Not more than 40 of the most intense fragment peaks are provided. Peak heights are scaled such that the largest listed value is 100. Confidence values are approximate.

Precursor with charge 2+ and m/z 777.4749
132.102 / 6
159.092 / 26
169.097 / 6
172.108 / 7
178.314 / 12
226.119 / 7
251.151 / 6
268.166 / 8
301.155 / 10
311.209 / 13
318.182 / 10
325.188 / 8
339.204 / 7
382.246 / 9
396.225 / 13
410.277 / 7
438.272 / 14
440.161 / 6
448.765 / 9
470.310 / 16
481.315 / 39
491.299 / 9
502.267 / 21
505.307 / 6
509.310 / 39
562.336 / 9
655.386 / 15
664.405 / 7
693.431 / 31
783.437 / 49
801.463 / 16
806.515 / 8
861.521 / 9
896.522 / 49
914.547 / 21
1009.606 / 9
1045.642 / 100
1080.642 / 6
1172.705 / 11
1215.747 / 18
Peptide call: APGLGLPAALPTLHLL
Confidence in the match: 99%
Error: +0.7 ppm; Cleavages seen: 10 of 15; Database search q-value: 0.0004; From protein: Glutathione hydrolase 6 (GGT6, Q6P531); Location: 174-189; Taxon: Homo sapiens; Observed mass: 1552.935 Da
Peak assignments: {"132.102": "y1+", "169.097": "b2+", "226.119": "b3+", "251.151": "internal-LH", "268.166": "internal-PGL", "311.209": "a4+", "325.188": "internal-PGLG", "339.204": "b4+", "382.246": "y3+", "396.225": "b5+", "438.272": "internal-PGLGL", "481.315": "a6+", "491.299": "b6-H2O+", "509.310": "b6+", "562.336": "internal-PTLHL", "655.386": "b14++", "693.431": "y6+", "806.515": "y7+", "861.521": "b10+", "1045.642": "y10+", "1172.705": "b13+", "1215.747": "y12+"}
Likely interfering peptide: RVTIPTDLIASSGDIIKVSAAGKEALPSWL, charge 4, m/z 777.94; its peaks: y2+ 318.182, b4+ 470.310, y4+ 502.267, b7+ 783.437, b8+ 896.522, b9+ 1009.606, b10+ 1080.642

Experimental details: The sample under study is from Homo sapiens. Conditions of this sample: method: Orbitrap Fusion Lumos, chymotrypsin digest, EThcD. Digestion was done with chymotrypsin. MS/MS fragmentation: HCD.